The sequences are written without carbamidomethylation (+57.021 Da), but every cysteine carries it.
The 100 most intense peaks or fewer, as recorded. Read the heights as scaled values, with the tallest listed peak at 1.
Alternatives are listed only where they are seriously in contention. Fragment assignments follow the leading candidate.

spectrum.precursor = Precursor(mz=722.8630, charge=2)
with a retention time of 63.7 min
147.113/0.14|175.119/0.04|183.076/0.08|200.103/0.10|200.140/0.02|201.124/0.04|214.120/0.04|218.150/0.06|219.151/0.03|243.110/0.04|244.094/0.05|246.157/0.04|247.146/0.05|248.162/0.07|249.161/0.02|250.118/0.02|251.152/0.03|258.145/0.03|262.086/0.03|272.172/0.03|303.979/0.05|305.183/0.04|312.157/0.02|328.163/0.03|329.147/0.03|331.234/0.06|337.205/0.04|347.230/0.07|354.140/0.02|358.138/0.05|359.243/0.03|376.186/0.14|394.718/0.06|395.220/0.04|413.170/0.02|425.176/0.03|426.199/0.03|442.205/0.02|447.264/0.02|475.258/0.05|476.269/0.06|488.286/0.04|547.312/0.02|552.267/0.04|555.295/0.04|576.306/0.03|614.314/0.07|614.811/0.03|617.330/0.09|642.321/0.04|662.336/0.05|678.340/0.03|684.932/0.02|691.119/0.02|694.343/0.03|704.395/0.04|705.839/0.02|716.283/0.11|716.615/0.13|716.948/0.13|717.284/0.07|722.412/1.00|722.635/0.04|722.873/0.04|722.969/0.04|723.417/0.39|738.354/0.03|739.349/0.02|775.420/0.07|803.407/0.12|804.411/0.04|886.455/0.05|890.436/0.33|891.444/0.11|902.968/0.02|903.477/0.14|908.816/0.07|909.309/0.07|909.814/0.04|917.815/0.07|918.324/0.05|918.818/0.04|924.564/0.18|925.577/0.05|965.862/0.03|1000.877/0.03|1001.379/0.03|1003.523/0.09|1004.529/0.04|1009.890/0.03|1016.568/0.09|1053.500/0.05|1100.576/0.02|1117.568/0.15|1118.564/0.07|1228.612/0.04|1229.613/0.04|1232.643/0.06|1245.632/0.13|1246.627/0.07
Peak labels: y1 175.12 | b2-NH3 183.08 | b2 200.10 | y2 246.16 | b3 328.16 | y3 359.24 | b4-NH3 425.18 | b4 442.21 | y4 488.29 | b5 555.30 | y10-H2O(2+) 614.31 | y10-H2O(2+)+i 614.81 | y5 617.33 | b6 642.32 | y11-H2O(2+) 678.34 | y6 803.41 | y6+i 804.41 | y7 890.44 | y7+i 891.44 | y8 1003.52 | y8+i 1004.53 | y9 1117.57 | y9+i 1118.56 | y10-NH3 1228.61 | y10-NH3+i 1229.61 | y10 1245.63 | y10+i 1246.63
Candidate sequences:
* AQQNLSWEEIAR: 99%
Precursor mass error: +0.6 ppm
Explained intensity: 28%
Bond coverage: 10 of 11
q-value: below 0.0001
Species: Bos taurus
Precursor neutral mass: 1443.711 Da
Likely interfering peptide: VNDTIQIDLETGK [z=2] - y1 147.11 | b2 214.12 | y3 305.18 | b3 329.15 | y5 547.31 | y6 662.34 | y7 775.42 | y8 903.48 | y9 1016.57 | y11 1232.64

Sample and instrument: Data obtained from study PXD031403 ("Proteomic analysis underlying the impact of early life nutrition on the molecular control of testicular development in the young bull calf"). Species: Bos taurus. Conditions of this sample: material: testes parenchyma. Digest: trypsin. Instrument: Q Exactive (fragmentation by HCD).